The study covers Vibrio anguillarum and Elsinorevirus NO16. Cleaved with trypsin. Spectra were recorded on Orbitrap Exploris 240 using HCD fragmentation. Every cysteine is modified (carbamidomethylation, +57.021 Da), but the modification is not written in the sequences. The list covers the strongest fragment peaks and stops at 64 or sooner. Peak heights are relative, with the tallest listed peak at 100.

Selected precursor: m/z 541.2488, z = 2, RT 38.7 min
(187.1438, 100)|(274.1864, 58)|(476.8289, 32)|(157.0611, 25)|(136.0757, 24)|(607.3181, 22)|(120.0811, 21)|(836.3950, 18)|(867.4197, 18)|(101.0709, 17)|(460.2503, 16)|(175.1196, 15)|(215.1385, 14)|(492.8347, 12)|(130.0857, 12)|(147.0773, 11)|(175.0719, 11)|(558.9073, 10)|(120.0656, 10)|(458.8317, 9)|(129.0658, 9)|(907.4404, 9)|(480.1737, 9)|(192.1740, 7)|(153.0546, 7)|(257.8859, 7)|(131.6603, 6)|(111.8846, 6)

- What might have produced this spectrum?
  SSANDFADVR 99%

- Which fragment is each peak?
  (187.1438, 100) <?>|(274.1864, 58) <y2>|(476.8289, 32) <?>|(157.0611, 25) <b2-H2O>|(136.0757, 24) <?>|(607.3181, 22) <y5>|(120.0811, 21) <imm(F)>|(836.3950, 18) <y7>|(867.4197, 18) <?>|(101.0709, 17) <?>|(460.2503, 16) <y4>|(175.1196, 15) <y1>|(215.1385, 14) <?>|(492.8347, 12) <?>|(130.0857, 12) <?>|(147.0773, 11) <a2>|(175.0719, 11) <b2>|(558.9073, 10) <?>|(120.0656, 10) <?>|(458.8317, 9) <?>|(129.0658, 9) <?>|(907.4404, 9) <y8>|(480.1737, 9) <?>|(192.1740, 7) <?>|(153.0546, 7) <?>|(257.8859, 7) <?>|(131.6603, 6) <?>|(111.8846, 6) <?>